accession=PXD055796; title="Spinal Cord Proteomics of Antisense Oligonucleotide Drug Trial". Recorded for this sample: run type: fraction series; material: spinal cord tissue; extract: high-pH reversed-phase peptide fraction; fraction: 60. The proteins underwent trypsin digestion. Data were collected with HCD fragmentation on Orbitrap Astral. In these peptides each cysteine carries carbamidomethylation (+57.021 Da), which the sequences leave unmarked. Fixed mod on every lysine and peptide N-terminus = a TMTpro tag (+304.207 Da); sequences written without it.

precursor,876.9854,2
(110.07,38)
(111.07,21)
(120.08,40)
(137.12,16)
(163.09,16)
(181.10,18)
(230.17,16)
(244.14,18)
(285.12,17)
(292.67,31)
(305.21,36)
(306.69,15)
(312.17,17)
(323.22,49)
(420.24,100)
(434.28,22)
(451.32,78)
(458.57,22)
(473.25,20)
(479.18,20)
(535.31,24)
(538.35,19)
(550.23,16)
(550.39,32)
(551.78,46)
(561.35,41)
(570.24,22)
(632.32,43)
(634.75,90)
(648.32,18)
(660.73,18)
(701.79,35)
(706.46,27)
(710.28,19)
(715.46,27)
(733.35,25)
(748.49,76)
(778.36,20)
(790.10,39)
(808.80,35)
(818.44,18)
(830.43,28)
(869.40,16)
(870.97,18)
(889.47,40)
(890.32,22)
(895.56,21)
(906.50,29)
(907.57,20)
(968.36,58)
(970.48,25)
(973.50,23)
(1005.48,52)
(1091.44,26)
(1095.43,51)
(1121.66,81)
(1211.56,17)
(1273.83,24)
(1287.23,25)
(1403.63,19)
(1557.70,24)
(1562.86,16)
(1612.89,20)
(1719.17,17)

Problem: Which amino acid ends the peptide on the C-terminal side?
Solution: Lysine [K].

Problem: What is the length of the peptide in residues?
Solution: It has 10 residues.

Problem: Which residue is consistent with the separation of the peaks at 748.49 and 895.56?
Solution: The separation is 147.07, consistent with phenylalanine (F) at residue mass 147.07.

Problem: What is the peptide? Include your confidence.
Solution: DPDPEFPTVK, 99%

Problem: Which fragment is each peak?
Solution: b(1) at 420.24 | y(7) at 1121.66 | y(1) at 451.32 | y(4) at 748.49 | b(6) at 1005.48 | b(3) at 632.32 | F immonium at 120.08 | intact tag at 305.21 | y(2) at 550.39 | y(5) at 895.56